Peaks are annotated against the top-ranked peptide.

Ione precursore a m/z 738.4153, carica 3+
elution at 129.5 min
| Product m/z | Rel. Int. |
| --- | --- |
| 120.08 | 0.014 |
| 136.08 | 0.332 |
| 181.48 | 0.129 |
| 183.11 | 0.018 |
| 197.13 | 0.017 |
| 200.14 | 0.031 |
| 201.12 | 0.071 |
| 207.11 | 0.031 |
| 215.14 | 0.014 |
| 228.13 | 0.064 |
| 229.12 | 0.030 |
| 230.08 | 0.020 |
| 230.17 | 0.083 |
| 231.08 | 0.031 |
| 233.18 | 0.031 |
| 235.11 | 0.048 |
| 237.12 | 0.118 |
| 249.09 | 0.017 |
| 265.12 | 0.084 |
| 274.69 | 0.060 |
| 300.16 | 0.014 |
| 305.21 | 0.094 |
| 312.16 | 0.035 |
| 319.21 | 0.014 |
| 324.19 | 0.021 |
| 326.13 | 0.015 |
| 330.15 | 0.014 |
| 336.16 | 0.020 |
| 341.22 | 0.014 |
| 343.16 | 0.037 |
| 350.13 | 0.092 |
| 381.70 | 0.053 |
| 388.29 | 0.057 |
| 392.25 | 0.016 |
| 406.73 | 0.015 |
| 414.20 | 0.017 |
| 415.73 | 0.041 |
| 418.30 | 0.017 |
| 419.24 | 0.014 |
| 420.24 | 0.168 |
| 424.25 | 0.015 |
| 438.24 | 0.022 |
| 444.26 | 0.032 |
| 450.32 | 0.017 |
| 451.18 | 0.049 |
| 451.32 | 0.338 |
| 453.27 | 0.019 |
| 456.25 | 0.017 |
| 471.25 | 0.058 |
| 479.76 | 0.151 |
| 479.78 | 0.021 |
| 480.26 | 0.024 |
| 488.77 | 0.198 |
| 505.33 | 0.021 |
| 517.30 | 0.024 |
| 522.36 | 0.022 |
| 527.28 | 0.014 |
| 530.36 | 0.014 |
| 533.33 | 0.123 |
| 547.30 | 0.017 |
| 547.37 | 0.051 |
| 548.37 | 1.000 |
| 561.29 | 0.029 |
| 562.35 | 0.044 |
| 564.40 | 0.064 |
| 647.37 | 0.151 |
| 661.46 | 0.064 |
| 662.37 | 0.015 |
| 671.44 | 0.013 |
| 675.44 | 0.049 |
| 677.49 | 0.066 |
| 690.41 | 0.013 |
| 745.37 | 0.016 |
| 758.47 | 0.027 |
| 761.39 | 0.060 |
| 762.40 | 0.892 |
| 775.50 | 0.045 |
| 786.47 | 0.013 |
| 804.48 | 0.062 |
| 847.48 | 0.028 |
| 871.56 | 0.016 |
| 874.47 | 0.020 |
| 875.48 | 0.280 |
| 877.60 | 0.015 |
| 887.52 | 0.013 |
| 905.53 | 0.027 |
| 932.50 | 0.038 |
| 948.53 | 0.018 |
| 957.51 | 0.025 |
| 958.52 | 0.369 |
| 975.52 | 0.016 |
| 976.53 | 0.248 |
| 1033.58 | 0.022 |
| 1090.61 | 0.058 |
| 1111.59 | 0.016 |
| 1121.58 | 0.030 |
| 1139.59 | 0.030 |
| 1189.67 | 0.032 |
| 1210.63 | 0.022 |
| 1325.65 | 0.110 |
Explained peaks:
- 136.08: immonium Y
- 197.13: int(IT-18)
- 200.14: int(IN-28)
- 201.12: int(DI-28)
- 207.11: int(YA-28)
- 215.14: int(IT)
- 228.13: int(IN)
- 229.12: int(DI)
- 230.08: int(ND)
- 235.11: int(YA)
- 237.12: int(TY-28)
- 265.12: int(TY)
- 274.69: y2^2
- 300.16: int(ADL)
- 305.21: cleaved tag
- 336.16: int(TYA)
- 341.22: int(LNL)
- 343.16: int(IND)
- 350.13: int(YAD)
- 392.25: a1
- 414.20: int(ADLN)
- 420.24: b1
- 451.18: int(TYAD)
- 451.32: y1
- 456.25: int(INDI)
- 505.33: a2
- 530.36: y2-18
- 533.33: b2
- 548.37: y2
- 647.37: b3
- 661.46: y3
- 745.37: b4-17
- 758.47: y4-17
- 762.40: b4
- 775.50: y4
- 847.48: a5
- 871.56: y5-17
- 875.48: b5
- 948.53: a6
- 958.52: b6-18
- 976.53: b6
- 1111.59: a7
- 1121.58: b7-18
- 1139.59: b7
- 1210.63: b8
- 1325.65: b9
Proposed peptides:
#1 [+304.2071]-DINDITYADLNLPK[+304.2071] (almost certain)
Modified residues: a TMTpro tag on the N-terminus and a TMTpro tag on K14; Formula: C87[13C]14H163N19[15N]4O31; Calculated mass: 2212.2236 Da; Mass error: +0.2 ppm; Bonds covered: 13 of 13; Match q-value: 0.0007; Peptide ends: one end was not made by the enzyme; Order not shown by the fragments: none

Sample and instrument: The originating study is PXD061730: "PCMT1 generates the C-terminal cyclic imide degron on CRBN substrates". Species listed for the study: Homo sapiens and Mus musculus. The sample: run type: fraction series; material: hippocampus; tmt channels: wild type and Crbn knockout mice (4 each); fraction: 7. Proteolytic enzyme: trypsin. How were the spectra acquired? On Orbitrap Eclipse, using HCD.